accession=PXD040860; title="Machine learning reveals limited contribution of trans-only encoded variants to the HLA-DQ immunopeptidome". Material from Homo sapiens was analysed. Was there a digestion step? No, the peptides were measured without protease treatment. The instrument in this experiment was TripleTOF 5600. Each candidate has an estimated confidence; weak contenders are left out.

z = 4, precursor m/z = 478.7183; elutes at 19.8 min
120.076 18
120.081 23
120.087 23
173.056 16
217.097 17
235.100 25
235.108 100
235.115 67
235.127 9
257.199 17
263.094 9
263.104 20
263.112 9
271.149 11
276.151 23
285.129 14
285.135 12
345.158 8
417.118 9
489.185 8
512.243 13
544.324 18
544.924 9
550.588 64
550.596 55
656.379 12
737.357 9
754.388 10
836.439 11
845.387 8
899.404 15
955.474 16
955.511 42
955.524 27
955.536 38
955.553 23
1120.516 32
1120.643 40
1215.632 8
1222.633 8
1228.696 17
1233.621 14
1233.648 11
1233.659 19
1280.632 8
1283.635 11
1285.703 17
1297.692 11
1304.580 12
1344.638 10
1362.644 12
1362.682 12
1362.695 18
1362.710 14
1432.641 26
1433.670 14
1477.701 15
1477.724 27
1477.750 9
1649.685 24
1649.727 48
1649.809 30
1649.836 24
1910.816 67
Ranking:
* DFDGDEIFHVDM[+15.9949]AKKE (99%)
Molecular formula: C83H122N20O30S
Intensity explained: 31%
Bonds covered: 9 of 15
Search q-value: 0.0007
Residues whose order the peaks leave open: D1-F2, F8-H9, D11-K14, K15-E16
Assigned peaks: 120.081 is imm. F | 235.108 is a2 | 263.104 is b2 | 276.151 is y2 | 512.243 is y13^3 | 550.588 is y14^3 | 737.357 is y6 | 836.439 is y7 | 955.474 is y8-H2O | 1120.516 is y9 | 1215.632 is y10-H2O | 1233.621 is y10 | 1344.638 is y11-H2O | 1362.682 is y11 | 1477.701 is y12 | 1649.727 is y14